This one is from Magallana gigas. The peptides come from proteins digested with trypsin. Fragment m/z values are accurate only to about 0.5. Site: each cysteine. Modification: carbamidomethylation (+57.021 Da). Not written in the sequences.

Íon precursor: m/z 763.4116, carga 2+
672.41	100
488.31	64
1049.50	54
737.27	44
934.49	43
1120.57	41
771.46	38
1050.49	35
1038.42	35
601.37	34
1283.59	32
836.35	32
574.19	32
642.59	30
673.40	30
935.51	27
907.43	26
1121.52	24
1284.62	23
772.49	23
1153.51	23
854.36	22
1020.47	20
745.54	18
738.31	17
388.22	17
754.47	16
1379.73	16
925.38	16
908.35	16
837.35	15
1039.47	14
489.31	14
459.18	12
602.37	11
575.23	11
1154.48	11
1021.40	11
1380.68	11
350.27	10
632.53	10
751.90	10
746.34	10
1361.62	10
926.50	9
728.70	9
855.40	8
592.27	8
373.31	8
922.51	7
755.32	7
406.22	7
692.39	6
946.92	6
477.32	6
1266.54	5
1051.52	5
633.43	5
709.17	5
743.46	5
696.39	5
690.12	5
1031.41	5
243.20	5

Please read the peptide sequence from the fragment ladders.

The neutral mass of the precursor (m/z 763.4116, 2+) is 1524.809 Da.

From the C-terminus, the y series, with water plus one proton (19.018) as its origin:
y? 373.31: +354.29 = an open gap
y? 488.31: +115.00 = D
y? 601.37: +113.06 = L/I
y? 672.41: +71.04 = A
y? 771.46: +99.05 = V
y? 934.49: +163.03 = Y
y? 1049.50: +115.01 = D
y? 1120.57: +71.07 = A
y? 1283.59: +163.02 = Y
MH+ minus the last y ion: 242.23 = a gap (could be E + L/I, or K/Q + N, in either order)

In the b series, reading runs from the N-terminus and begins at a proton (1.007):
b? 406.22: +405.21 = an open gap
b? 477.32: +71.10 = A
b? 592.27: +114.95 = D
b? 755.32: +163.05 = Y
b? 854.36: +99.04 = V
b? 925.38: +71.02 = A
b? 1038.42: +113.04 = L/I
b? 1153.51: +115.09 = D
The last b ion falls 354.30 short of MH+ minus water, which corresponds to an open gap

From these steps alone: [242.23]YADYVALD[354.29]. Any L could be I.

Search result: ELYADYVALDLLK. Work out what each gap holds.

Gap 242.23 -> EL (242.127)
Gap 354.29 -> LLK (354.263)
Total: 1524.808 Da calculated, 1524.809 Da from the precursor.

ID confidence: secure
Peak labels: y6 672.41, y4 488.31, y9 1049.50, b6-H2O 737.27, y8 934.49, y10 1120.57, y7 771.46, y9 M+1 1050.49, b9 1038.42, y5 601.37, y11 1283.59, b7-H2O 836.35, b5-H2O 574.19, y11++ 642.59, y6 M+1 673.40, y8 M+1 935.51, b8-H2O 907.43, y10 M+1 1121.52, y11 M+1 1284.62, y7 M+1 772.49, b10 1153.51, b7 854.36, b9-H2O 1020.47, b6-H2O M+1 738.31, b3-H2O 388.22, b12 or y12-NH3 1379.73, b8 925.38, b8-H2O M+1 908.35, b7-H2O M+1 837.35, b9 M+1 1039.47, y4 M+1 489.31, b4-H2O 459.18, y5 M+1 602.37, b5-H2O M+1 575.23, b10 M+1 1154.48, b9-H2O M+1 1021.40, b12-H2O 1361.62, b8 M+1 926.50, b7 M+1 855.40, b5 592.27, y3 373.31, b6 755.32, b3 406.22, b4 477.32, y9-H2O 1031.41